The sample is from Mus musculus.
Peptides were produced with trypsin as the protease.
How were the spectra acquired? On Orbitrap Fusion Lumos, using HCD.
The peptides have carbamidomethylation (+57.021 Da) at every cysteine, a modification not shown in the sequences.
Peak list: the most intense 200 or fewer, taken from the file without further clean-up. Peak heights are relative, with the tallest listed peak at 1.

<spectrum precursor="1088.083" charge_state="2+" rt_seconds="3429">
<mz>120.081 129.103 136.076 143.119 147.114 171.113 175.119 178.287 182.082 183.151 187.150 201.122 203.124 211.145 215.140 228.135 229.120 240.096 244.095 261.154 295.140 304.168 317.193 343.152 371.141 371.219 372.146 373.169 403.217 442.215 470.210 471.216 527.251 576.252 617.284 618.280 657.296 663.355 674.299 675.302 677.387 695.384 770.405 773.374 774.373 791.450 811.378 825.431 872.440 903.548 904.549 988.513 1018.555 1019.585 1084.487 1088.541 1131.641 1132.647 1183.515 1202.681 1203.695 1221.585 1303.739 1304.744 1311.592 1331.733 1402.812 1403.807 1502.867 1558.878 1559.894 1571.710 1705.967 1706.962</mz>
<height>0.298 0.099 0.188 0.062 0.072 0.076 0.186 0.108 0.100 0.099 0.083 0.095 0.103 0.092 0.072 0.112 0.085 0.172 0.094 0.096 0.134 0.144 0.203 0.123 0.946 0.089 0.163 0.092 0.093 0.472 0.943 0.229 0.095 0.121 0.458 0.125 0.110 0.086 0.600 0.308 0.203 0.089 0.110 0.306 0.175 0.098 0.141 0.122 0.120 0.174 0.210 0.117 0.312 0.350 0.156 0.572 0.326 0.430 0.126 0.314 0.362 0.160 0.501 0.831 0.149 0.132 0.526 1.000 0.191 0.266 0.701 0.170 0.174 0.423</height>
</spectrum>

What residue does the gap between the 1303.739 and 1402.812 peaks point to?
They sit 99.073 apart, and that matches valine (V) (residue mass 99.068).

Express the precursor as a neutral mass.
Result 2174.151 Da; calc: (m/z − 1.00728) × 2.

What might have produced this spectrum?
[Gln->pyro-Glu]-QQMVFGVVTAIDLLNFVAAR, probability 99%

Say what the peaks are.
120.081 [imm. F], 143.119 [internal VA-28], 171.113 [internal VA], 175.119 [y1], 201.122 [internal VT], 228.135 [internal LN], 229.120 [internal ID], 240.096 [b2], 304.168 [internal VFG], 317.193 [y3], 371.141 [b3], 372.146 [b3 13C], 442.215 [a4], 470.210 [b4], 471.216 [b4 13C], 617.284 [b5], 674.299 [b6], 675.302 [b6 13C], 677.387 [y6], 773.374 [b7], 774.373 [b7 13C], 872.440 [b8], 903.548 [y8], 1018.555 [y9], 1131.641 [y10], 1132.647 [y10 13C], 1202.681 [y11], 1203.695 [y11 13C], 1303.739 [y12], 1402.812 [y13], 1558.878 [y15], 1705.967 [y16]